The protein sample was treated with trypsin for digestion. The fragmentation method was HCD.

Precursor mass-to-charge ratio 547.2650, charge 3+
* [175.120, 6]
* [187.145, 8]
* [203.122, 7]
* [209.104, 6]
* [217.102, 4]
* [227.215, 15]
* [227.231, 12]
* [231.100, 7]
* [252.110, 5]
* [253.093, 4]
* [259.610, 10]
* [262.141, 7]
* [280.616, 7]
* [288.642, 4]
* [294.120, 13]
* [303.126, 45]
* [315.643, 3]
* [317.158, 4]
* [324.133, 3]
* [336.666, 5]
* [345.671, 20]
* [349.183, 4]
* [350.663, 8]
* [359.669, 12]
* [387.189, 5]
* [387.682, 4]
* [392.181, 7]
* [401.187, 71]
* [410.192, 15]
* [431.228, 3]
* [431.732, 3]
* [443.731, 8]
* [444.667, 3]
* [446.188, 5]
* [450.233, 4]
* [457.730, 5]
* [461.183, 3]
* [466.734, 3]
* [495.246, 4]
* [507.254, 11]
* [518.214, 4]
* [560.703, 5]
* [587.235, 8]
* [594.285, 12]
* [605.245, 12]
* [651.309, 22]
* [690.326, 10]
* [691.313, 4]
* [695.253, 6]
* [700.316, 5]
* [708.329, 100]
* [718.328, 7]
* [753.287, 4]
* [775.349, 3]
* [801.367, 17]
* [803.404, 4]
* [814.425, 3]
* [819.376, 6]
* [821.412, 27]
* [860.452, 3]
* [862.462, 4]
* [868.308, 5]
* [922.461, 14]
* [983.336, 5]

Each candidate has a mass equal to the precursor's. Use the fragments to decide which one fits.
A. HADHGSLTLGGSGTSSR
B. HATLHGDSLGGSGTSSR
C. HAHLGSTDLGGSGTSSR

The answer is A. How many b and y ions match? 22 for A, 13 for B and 13 for C.

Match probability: 99%
Matched peaks: y1 at 175.120, y3 at 349.183, y4 at 450.233, y5 at 507.254, y6 at 594.285, y7 at 651.309, y8 at 708.329, y9 at 821.412, y10 at 922.461, b2 at 209.104, b3 at 324.133, b4^2 at 231.100, b5 at 518.214, b5^2 at 259.610, b6 at 605.245, b6^2 at 303.126, b7 at 718.328, b7^2 at 359.669, b8 at 819.376, b8^2 at 410.192, b9^2 at 466.734, b10^2 at 495.246, y6-18^2 at 288.642, y8-18 at 690.326, y9-18 at 803.404, b6-18 at 587.235, b6-18^2 at 294.120, b7-18 at 700.316, b7-18^2 at 350.663, b8-18 at 801.367, b8-18^2 at 401.187, b9-18^2 at 457.730, internal DH at 253.093